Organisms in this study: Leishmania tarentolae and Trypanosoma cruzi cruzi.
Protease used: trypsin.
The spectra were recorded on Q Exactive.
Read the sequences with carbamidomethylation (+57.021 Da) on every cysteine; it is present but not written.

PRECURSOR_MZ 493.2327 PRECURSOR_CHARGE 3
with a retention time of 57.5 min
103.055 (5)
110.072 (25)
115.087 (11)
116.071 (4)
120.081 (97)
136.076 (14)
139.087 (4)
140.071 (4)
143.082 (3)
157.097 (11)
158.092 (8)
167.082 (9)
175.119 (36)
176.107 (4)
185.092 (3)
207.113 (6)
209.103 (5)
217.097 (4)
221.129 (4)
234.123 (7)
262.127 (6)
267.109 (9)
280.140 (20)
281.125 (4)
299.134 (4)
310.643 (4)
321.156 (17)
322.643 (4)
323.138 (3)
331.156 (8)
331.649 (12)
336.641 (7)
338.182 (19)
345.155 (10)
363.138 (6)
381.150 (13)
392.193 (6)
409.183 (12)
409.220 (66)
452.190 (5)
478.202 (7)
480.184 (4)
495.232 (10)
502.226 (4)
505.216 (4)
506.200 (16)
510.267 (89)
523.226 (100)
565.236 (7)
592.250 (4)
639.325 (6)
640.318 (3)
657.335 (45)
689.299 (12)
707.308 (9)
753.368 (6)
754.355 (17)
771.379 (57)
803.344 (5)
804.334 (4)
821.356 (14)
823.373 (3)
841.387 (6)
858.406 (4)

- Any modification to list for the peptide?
  No reportable modification.

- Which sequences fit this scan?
    AAHENPSNFTAYR, probability 99%

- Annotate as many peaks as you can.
  175.119,y1
338.182,y2
409.220,y3
510.267,y4
657.335,y5
771.379,y6
858.406,y7
143.082,b2
280.140,b3
409.183,b4
523.226,b5
310.643,b6 2+
707.308,b7
821.356,b8
158.092,y1-NH3
321.156,y2-NH3
392.193,y3-NH3
639.325,y5-H2O
753.368,y6-H2O
754.355,y6-NH3
841.387,y7-NH3
262.127,b3-H2O
505.216,b5-H2O
506.200,b5-NH3
689.299,b7-H2O
345.155,b7-H2O 2+
803.344,b8-H2O
804.334,b8-NH3
115.087,a2
495.232,a5
157.097,PS-CO internal
167.082,PS-H2O internal
185.092,PS internal
209.103,AH internal
267.109,HE internal
281.125,NPS-H2O internal
299.134,NPS internal
381.150,HEN internal
452.190,AHEN internal
478.202,HENP internal
110.072,immonium H
120.081,immonium F
136.076,immonium Y

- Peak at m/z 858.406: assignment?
  m/z 858.406 is y7: the last 7 residues (SNFTAYR), charge 1+.

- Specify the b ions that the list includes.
  b2, b3, b4, b5, b6, b7 and b8.

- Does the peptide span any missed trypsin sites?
  No.

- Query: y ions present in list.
  y1, y2, y3, y4, y5, y6 and y7.